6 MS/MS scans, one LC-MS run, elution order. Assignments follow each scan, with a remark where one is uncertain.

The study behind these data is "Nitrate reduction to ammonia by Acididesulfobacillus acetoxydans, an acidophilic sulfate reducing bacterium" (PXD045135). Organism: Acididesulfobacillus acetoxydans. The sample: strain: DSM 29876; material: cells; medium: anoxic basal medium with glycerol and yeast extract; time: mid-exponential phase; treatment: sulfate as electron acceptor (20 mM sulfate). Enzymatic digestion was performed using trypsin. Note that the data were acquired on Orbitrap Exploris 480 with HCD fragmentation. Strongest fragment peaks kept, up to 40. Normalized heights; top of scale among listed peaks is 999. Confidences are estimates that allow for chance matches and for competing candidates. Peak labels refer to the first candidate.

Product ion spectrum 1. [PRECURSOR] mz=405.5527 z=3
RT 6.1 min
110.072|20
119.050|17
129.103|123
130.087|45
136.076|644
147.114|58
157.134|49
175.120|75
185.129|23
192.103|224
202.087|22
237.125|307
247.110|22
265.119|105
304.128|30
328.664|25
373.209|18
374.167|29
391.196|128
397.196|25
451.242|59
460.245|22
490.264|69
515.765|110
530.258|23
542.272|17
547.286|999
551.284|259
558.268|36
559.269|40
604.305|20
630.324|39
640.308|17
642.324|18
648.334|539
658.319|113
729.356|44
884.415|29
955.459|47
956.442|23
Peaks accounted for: y10++ 551.284; y1-H2O 129.103; y9++ 515.765; y8++ 451.242; y1 147.114; a2 157.134; y1-NH3 130.087; b2 185.129; y4 460.245; y3 373.209
Proposed sequence: LAEVRGESPEK [90%]
Theoretical neutral mass: 1213.6303 Da
Mass error: +4.9 ppm
Intensity explained: 17%
Bonds covered: 6 of 10
Order not shown by the fragments: V4-E7, P9-E10
Probably mixed in: YTGVSER (2+), giving y1 175.120; b2 265.119; y3 391.196; y4 490.264; y5 547.286; y6 648.334

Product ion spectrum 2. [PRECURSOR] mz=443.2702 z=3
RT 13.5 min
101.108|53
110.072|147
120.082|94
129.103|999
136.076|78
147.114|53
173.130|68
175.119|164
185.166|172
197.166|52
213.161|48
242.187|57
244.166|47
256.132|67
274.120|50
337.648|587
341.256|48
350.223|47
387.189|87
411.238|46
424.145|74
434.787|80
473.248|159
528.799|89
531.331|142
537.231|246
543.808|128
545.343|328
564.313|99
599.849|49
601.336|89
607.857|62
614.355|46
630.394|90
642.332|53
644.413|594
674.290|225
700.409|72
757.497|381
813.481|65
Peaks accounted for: y1 175.119; y4 473.248; y9++ 543.808; y5 601.336; y6 700.409; y10++ 607.857; b2 242.187; Imm-K 101.108
Proposed sequence: LKSWLVKPNSR [90%]
Theoretical neutral mass: 1326.7772 Da
Mass error: +8.7 ppm
Intensity explained: 13%
Bonds covered: 6 of 10
Order not shown by the fragments: S3-L5, P8-S10

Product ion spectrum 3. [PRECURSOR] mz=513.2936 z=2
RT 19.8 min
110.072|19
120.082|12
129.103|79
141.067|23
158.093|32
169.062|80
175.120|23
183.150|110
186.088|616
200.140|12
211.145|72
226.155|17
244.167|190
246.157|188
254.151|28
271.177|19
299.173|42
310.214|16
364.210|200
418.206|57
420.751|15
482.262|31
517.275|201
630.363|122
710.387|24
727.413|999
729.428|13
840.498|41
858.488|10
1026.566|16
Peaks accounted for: y7 727.413; b2 186.088; y5 517.275; y7++ 364.210; y2 246.157; y6 630.363; int IP-CO 183.150; b2-NH3 169.062; int IP 211.145; y4 418.206; b3 299.173; y8 840.498; a2 158.093; int PIVGD 482.262; y7-NH3 710.387; y1 175.120; a3 271.177; int PIV 310.214; y8++ 420.751
Proposed sequence: ANIPIVGDAR [99%]
Theoretical neutral mass: 1024.5665 Da
Mass error: +5.9 ppm
Intensity explained: 87%
Bonds covered: 7 of 9
Order not shown by the fragments: A1-N2, G7-D8

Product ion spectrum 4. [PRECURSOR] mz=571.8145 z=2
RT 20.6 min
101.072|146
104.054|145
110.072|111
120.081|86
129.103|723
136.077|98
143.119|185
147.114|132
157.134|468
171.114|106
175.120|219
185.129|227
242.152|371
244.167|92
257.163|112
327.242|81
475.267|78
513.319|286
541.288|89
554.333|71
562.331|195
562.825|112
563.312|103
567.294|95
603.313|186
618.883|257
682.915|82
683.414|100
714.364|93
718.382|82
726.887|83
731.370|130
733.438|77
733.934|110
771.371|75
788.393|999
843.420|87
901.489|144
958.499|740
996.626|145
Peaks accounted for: y7 788.393; y9 958.499; a2 157.134; b3 242.152; b2 185.129; y1 175.120; y5 603.313; int LG-CO 143.119; Imm-Q 101.072; y6 731.370; int LG 171.114; y7-NH3 771.371
Proposed sequence: ALGLGQEDLAR [99%]
Theoretical neutral mass: 1141.6091 Da
Mass error: +4.6 ppm
Intensity explained: 50%
Bonds covered: 6 of 10
Order not shown by the fragments: A1-L2, E7-A10

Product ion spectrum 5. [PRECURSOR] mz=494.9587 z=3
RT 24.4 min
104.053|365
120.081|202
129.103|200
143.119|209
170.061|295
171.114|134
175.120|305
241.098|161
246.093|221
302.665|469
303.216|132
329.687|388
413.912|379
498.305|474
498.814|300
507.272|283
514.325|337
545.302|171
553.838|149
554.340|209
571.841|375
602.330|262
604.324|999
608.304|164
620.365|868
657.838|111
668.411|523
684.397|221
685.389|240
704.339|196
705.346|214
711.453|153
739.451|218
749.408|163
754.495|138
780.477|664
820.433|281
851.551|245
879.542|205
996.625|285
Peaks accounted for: y5 604.324; b8 780.477; y5++ 302.665; y1 175.120; y4 507.272; a9 851.551; y13++ 685.389; b9 879.542; Imm-F 120.081
Proposed sequence: ISVRVPAGVPFQGR [90%]
Theoretical neutral mass: 1481.8467 Da
Mass error: +5.1 ppm
Intensity explained: 30%
Bonds covered: 5 of 13
Order not shown by the fragments: S2-G8, F11-G13

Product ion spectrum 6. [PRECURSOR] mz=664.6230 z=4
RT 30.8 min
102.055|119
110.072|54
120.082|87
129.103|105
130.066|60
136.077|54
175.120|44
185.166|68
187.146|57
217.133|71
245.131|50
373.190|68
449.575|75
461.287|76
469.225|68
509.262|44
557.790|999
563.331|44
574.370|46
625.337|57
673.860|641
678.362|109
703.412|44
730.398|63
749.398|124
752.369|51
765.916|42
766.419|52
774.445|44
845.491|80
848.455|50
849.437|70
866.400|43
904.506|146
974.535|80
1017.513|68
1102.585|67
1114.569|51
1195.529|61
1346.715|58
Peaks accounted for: b17++ 904.506; y6 749.398; Imm-E 102.055; y5 678.362; Imm-F 120.082; a2 185.166; y9-NH3 1017.513; y1 175.120; y9-NH3++ 509.262; y4 563.331
Proposed sequence: LVQALVKRPSLTGEEGEVADFLQR [60%]
Probably mixed in: MVHTPWNEEAIPFQEAAEIGTRK (4+), giving y4 461.287; b4 469.225; y5 574.370; y6 703.412; y8 845.491; b7 866.400; y9 974.535; b10 1195.529; y12 1346.715